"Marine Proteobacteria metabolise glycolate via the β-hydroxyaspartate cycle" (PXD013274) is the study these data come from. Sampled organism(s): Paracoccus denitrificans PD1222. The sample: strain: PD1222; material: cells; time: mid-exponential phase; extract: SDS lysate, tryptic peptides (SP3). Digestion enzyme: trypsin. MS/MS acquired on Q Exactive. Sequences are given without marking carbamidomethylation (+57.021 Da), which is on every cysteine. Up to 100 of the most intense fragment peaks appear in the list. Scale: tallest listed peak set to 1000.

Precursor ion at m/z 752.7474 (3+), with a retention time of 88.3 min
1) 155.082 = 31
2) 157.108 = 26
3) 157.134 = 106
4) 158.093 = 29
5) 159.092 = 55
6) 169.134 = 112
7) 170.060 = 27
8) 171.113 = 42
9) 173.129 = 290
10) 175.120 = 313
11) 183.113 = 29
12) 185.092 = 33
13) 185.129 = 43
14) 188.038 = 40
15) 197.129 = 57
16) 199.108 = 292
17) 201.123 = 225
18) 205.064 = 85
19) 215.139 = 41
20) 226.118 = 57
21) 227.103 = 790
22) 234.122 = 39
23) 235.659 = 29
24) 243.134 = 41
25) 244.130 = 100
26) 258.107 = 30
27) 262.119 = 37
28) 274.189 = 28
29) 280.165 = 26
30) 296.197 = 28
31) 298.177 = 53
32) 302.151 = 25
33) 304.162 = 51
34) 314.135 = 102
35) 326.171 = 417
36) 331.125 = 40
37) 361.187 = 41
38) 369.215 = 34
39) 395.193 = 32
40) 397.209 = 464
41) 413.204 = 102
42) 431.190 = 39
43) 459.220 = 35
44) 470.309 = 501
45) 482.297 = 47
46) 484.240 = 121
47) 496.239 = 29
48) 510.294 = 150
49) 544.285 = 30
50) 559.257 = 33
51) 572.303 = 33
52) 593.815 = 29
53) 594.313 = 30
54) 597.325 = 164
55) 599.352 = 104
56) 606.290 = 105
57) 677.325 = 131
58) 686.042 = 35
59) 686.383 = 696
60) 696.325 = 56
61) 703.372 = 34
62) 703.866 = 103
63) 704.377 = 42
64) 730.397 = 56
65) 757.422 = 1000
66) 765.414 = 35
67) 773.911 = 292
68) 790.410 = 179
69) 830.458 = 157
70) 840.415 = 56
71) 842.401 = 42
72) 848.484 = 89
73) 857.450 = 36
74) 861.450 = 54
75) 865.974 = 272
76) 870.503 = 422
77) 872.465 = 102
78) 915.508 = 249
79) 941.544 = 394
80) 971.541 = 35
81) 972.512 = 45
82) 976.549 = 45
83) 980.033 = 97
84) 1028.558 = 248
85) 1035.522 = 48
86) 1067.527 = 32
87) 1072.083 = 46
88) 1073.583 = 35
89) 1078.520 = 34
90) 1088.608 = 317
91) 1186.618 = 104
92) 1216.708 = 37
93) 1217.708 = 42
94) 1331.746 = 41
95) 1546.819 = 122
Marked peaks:
- y1, 175.120
- y2, 274.189
- y4, 470.309
- y4(2+), 235.659
- y5, 599.352
- y6, 686.383
- y7, 757.422
- y8, 870.503
- y9, 941.544
- y10, 1088.608
- y11, 1216.708
- y12, 1331.746
- y14(2+), 730.397
- y15, 1546.819
- y15(2+), 773.911
- y16(2+), 830.458
- y17(2+), 865.974
- y18(2+), 915.508
- y19(2+), 980.033
- y20(2+), 1028.558
- y20(3+), 686.042
- y21(2+), 1072.083
- b2, 201.123
- b3, 298.177
- b6, 597.325
- y1-H2O, 157.108
- y1-NH3, 158.093
- b2-H2O, 183.113
- b3-H2O, 280.165
- a2, 173.129
- AI-CO internal, 157.134
- PV-CO internal, 169.134
- VA internal, 171.113
- SP internal, 185.092
- AI internal, 185.129
- PV internal, 197.129
- PE-CO internal, 199.108
- PE internal, 227.103
- DK internal, 244.130
- PVV internal, 296.197
- SPE internal, 314.135
- PEV internal, 326.171
- SGAD internal, 331.125
- PEVA internal, 397.209
- SPEV internal, 413.204
- PEVAI internal, 510.294
- y11 iso1, 1217.708
Top hit: ISPEVAISGADKFAIASEPVVR, very high
Mass error: +1.9 ppm; Intensity explained: 78%; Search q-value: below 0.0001; From protein: ATP-binding protein (Pden_2566, A1B559); Location: 129-150; Protein's organism: Paracoccus denitrificans; Neutral mass: 2255.220 Da; Order taken from the database: G9-A10, P19-V20